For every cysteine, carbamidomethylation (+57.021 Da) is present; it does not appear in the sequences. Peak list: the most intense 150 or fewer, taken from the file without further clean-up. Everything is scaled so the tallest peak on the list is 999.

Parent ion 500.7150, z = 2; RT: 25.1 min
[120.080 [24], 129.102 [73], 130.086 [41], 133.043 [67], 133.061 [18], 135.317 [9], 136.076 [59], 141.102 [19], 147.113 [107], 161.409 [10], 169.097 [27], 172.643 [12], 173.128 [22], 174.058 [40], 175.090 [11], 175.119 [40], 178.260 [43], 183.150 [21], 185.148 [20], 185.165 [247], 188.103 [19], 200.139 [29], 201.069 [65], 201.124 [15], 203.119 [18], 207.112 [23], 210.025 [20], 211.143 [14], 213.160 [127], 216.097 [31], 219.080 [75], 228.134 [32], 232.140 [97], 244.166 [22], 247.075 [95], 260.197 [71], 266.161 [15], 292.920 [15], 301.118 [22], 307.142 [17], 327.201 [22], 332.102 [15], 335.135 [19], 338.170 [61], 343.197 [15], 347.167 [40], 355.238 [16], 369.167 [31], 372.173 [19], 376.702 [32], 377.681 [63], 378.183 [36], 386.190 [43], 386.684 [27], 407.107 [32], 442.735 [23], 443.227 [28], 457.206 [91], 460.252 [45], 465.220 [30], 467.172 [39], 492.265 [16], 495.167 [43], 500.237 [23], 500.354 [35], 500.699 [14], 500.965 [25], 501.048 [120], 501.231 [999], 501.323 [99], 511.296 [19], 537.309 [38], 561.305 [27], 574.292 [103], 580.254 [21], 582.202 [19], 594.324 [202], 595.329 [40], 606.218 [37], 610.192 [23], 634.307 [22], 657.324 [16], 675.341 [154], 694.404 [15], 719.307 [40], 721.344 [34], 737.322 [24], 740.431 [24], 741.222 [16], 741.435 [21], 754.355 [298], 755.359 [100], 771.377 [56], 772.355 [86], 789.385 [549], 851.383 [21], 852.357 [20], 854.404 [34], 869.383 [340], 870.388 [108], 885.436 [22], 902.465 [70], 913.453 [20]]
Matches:
1. MDCGGGYIK | 99%
Mods: only the fixed ones
Monoisotopic mass: 999.4154 Da
Precursor mass error: +0.1 ppm
Bonds covered: 5 of 8
Protein: Calreticulin-3 (Calr3, Q9D9Q6)
Protein's organism: Mus musculus
Residues the ladder does not order: G4-Y7
What each peak is:
y8+	869.383
y7+	754.355
y6+	594.324
y8+ isotope	870.388
y1+	147.113
y7+ isotope	755.359
b2+	247.075
a2+	219.080
y1-H2O+	129.102
y2+	260.197
Imm-C(cam)	133.043
y7++	377.681
Imm-Y	136.076
y1-NH3+	130.086
y6+ isotope	595.329
y7++ isotope	378.183
b3+	407.107
y7-NH3++	369.167
y7-NH3+	737.322
y8-NH3+	852.357
int GGGY	335.135
int CGGG	332.102

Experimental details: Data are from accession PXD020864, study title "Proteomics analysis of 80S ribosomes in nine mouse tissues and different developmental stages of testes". Species sampled: Mus musculus. Conditions of this sample: material: testis; time: adult; extract: 80S ribosome (monosome) proteins. enzyme=trypsin. The instrument was Orbitrap Fusion Lumos, and the fragmentation method was HCD.